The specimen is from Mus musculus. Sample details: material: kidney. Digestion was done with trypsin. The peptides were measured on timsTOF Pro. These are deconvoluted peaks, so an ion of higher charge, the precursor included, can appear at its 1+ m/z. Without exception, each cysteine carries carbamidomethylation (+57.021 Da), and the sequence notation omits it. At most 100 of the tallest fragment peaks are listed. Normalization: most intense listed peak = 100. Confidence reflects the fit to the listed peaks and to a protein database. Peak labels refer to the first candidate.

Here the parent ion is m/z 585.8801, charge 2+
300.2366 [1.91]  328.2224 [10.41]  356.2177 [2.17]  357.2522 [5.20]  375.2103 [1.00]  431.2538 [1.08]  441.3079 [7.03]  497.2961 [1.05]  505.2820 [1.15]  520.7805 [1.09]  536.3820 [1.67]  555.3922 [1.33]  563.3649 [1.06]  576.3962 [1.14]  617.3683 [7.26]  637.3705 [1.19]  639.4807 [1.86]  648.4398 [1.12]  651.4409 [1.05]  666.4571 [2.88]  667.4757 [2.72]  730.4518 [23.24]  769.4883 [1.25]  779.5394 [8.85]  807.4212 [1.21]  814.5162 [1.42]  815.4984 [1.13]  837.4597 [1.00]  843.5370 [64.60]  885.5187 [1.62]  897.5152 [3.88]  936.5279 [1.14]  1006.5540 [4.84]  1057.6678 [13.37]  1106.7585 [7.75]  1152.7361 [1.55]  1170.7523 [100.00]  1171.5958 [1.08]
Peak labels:
1170.7523	precursor
843.5370	y7
730.4518	y6
1057.6678	y8
328.2224	b2
779.5394	y7-CH4SO
617.3683	y5
441.3079	b3
357.2522	y3
666.4571	y6-CH4SO
667.4757	b5
639.4807	a5
536.3820	b4-H2O
814.5162	b6
Putative peptide: LK(hib)LLLM(ox)PLK [probable]
Mods: hydroxyisobutyrylation on K2 and oxidation on M6
Elemental formula: C56H103N11O13S
Calculated monoisotopic mass: 1169.7458 Da
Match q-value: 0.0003
Source protein: Electrogenic sodium bicarbonate cotransporter 1 (Slc4a4, O88343)
Location: 926-934
Observed mass: 1169.746 Da